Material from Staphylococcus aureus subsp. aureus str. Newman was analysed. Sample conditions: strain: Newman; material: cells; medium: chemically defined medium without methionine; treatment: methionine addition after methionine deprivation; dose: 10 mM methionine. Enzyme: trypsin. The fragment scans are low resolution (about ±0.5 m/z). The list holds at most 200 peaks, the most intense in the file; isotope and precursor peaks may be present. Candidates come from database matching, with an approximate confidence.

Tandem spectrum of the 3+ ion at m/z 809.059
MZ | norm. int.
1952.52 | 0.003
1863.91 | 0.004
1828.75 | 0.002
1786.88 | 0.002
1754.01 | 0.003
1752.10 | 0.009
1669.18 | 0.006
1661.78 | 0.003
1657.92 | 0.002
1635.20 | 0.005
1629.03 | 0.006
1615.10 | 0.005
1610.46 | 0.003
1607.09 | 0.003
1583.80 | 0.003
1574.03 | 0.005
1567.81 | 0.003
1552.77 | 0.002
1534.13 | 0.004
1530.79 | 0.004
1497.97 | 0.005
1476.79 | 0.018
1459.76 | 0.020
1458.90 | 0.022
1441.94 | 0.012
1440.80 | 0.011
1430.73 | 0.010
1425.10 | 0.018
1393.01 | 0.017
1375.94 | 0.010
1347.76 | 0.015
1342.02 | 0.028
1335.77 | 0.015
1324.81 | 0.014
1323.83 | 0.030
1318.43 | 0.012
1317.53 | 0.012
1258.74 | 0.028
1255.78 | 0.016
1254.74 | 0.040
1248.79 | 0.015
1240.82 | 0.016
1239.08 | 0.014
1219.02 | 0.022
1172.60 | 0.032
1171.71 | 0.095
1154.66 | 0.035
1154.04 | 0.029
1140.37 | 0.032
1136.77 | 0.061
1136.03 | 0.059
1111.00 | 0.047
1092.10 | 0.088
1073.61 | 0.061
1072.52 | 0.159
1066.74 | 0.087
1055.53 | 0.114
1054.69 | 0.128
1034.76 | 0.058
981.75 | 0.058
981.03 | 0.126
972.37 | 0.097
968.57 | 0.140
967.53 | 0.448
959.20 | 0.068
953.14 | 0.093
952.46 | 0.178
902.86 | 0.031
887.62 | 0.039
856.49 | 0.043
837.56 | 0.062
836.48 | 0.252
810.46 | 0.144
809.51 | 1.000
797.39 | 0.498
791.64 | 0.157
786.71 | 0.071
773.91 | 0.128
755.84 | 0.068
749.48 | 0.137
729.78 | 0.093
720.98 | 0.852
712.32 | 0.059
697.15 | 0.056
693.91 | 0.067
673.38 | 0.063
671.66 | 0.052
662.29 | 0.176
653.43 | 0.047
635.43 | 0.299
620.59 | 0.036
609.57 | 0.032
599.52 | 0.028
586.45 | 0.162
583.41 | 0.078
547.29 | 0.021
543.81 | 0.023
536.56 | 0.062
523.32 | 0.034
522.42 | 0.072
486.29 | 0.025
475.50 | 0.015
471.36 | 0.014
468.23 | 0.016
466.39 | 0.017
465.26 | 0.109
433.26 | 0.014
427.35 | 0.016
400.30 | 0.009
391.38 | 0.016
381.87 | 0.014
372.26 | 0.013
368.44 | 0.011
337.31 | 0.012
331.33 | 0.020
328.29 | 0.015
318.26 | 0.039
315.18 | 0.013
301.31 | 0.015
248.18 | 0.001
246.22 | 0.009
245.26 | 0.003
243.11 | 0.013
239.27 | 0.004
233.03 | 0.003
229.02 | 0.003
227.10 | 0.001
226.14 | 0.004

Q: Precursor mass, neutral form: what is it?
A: The m/z less the proton mass (1.00728), all multiplied by 3, is 2424.155 Da.

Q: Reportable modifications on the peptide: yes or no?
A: Yes. Present: a heavy SILAC label on K21.

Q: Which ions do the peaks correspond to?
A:
ion	m/z
y2+	318.26
y3+	465.26
y4+	522.42
y5+	635.43
y6+	749.48
y7+	836.48
y8+	967.53
y9+	1066.74
y11+	1254.74
y19++	1092.10
b9+	1072.52
b10+	1171.71
b10++	586.45
b11+	1258.74
b13++	729.78
b17++	952.46
b18++	981.03
b19++	1054.69
b20++	1136.03
b10-NH3+	1154.66
b13-H2O++	720.98
b14-H2O++	786.71
b18-H2O++ or b18-NH3++	972.37
y3+ M+1	466.39
y7+ M+1	837.56
y8+ M+1	968.57
b9+ M+1	1073.61
b10+ M+1	1172.60
y11+ M+1	1255.78

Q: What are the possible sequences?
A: NQELNNDMIVSTVMSNLGFYK(+8), probability 99%

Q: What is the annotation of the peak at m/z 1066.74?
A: The signal at m/z 1066.74 corresponds to y9+, namely the last 9 residues (VMSNLGFYK), charge 1+.

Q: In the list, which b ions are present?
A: b9, b10, b11, b13, b17, b18, b19 and b20.

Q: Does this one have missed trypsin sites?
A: No, none.